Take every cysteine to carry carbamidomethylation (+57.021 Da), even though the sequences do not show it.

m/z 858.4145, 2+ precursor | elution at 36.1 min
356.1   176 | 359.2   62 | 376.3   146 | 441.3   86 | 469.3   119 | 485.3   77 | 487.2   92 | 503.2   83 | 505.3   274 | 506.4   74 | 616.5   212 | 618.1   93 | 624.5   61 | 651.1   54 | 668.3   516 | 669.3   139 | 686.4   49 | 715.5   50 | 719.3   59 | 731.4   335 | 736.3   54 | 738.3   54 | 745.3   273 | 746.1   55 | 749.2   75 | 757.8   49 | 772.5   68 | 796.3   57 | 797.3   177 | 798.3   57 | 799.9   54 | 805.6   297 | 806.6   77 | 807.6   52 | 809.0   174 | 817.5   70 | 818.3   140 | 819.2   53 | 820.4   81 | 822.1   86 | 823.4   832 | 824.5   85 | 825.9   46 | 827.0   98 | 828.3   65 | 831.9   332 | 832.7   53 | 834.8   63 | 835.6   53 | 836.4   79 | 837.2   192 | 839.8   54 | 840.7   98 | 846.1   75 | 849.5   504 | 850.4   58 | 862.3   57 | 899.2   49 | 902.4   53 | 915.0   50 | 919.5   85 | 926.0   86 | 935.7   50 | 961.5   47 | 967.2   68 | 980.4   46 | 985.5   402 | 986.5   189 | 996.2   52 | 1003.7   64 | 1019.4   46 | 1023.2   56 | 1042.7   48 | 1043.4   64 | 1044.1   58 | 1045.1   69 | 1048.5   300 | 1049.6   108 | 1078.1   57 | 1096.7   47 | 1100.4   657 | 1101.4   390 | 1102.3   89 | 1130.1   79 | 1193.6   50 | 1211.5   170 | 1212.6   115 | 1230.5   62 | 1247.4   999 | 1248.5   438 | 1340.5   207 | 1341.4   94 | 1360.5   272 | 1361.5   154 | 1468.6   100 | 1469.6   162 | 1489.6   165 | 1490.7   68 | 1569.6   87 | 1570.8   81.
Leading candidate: LLEIFDMGEYEQTK
Reliability: 0.99
Next best: -
Elemental formula: C77H118N16O26S; Mass error: +1.2 ppm; Cleavages seen: 12 of 13; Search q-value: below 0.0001; Residues the ladder does not order: none
Labelled peaks: 376.3 y3, 505.3 y4, 668.3 y5, 797.3 y6, 985.5 y8, 1100.4 y9, 1247.4 y10, 1360.5 y11, 1489.6 y12, 745.3 y12 2+, 356.1 b3, 469.3 b4, 616.5 b5, 731.4 b6, 862.3 b7, 919.5 b8, 1048.5 b9, 1211.5 b10, 1340.5 b11, 1468.6 b12, 1569.6 b13, 359.2 y3-NH3, 487.2 y4-H2O, 836.4 y7-H2O, 1230.5 y10-NH3, 1193.6 b10-H2O, 441.3 a4, 849.5 precursor-H2O 2+, 506.4 y4 M+1, 669.3 y5 M+1, 798.3 y6 M+1, 986.5 y8 M+1, 1049.6 b9 M+1, 1101.4 y9 M+1, 1212.6 b10 M+1, 1248.5 y10 M+1, 1341.4 b11 M+1, 1361.5 y11 M+1, 1490.7 y12 M+1, 1570.8 b13 M+1

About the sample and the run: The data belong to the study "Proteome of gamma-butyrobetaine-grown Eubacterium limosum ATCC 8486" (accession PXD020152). The sample under study is from Eubacterium limosum. Experimental condition: strain: ATCC 8486; genome: CP019962.1; material: cells; treatment: gamma-butyrobetaine as growth substrate; dose: 50 mM; medium: defined anaerobic low salt medium. Proteolytic enzyme: trypsin. The mass spectrometer used for acquisition was Orbitrap Fusion. The fragment scans are low resolution (about ±0.5 m/z).